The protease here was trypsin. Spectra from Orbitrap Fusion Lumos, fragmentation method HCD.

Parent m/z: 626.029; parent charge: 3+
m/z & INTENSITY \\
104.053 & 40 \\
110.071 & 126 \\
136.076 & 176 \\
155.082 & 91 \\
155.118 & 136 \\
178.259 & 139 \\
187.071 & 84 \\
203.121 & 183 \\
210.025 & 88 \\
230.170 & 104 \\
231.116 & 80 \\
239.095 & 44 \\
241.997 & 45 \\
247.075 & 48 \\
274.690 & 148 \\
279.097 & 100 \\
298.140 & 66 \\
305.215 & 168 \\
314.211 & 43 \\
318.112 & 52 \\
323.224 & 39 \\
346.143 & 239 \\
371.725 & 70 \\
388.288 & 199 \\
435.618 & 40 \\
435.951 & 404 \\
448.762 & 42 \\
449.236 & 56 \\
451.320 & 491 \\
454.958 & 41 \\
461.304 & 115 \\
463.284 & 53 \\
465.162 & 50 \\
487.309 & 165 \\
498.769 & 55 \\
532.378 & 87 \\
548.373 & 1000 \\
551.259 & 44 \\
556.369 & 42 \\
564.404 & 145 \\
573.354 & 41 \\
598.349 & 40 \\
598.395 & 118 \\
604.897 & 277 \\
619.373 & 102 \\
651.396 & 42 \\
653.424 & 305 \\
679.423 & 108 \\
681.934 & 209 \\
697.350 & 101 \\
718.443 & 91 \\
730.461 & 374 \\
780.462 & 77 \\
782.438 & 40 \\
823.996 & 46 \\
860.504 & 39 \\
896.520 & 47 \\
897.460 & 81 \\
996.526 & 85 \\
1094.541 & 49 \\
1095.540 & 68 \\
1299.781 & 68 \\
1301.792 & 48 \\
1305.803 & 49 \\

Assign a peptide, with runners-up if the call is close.
VMDAPGPPK[+304.2071]DLK[+304.2071]
Match confidence: highly likely, 90%

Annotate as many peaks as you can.
104.05: imm M, 203.12: a2, 231.12: b2, 305.22: whole tag, 318.11: internal-MDA, 346.14: b3, 451.32: y1, 556.37: y4²⁺, 564.40: y2, 604.90: y5²⁺, 653.42: y6²⁺, 681.93: y7²⁺, 730.46: y8²⁺, 896.52: internal-PGPPK[+304.2071]D